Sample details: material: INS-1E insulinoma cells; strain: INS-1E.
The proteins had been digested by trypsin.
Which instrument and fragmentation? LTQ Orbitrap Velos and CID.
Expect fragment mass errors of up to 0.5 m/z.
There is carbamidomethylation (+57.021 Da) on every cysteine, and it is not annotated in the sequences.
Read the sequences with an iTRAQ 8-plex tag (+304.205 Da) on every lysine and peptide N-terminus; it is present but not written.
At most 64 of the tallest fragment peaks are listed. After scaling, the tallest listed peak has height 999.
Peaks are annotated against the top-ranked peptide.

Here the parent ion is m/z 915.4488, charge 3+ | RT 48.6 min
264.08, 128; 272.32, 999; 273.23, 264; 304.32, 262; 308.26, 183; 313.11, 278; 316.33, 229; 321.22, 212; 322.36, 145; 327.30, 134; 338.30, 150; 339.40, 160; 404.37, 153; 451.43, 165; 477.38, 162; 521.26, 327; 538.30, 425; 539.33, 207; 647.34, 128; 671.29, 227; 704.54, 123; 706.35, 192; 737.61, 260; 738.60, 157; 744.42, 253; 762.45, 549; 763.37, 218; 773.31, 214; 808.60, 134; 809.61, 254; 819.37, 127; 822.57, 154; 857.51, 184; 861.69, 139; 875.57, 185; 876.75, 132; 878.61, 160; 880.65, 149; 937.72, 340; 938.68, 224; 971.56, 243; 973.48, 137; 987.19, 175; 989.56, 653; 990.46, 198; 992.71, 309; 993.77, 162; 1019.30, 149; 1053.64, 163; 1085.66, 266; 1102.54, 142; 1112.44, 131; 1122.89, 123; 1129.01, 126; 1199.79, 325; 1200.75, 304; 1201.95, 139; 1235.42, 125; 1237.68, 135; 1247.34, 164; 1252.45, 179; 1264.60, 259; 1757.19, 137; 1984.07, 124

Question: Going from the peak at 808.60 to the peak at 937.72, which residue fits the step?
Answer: The gap is 129.12, which matches glutamate (E), residue mass 129.04.

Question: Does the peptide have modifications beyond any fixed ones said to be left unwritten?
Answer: No, none to report.

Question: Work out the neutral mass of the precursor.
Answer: (m/z − 1.00728) × 3 = 2743.325 Da.

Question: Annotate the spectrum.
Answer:
- 272.32: y2
- 477.38: b2
- 647.34: y5
- 737.61: b4
- 738.60: b4 M+1
- 744.42: y6-H2O
- 762.45: y6
- 763.37: y6 M+1
- 773.31: y13++
- 808.60: b5
- 857.51: y7-H2O
- 875.57: y7
- 876.75: y7 M+1
- 878.61: b13++
- 937.72: b6
- 938.68: b6 M+1
- 971.56: y8-H2O
- 989.56: y8
- 990.46: y8 M+1
- 1085.66: y9-NH3
- 1102.54: y9
- 1199.79: b8
- 1200.75: b8 M+1

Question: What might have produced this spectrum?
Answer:
- TAFLAEDFNAEEINLDCTNPR (90%)

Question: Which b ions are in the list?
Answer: b2, b4, b5, b6, b8 and b13.

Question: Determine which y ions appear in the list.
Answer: y2, y5, y6, y7, y8, y9 and y13.

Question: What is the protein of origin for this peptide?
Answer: Rab-like protein 3 (Rabl3, A0A8I5ZPU0, Rattus norvegicus), residues 164 to 184.

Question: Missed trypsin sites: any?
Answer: None present.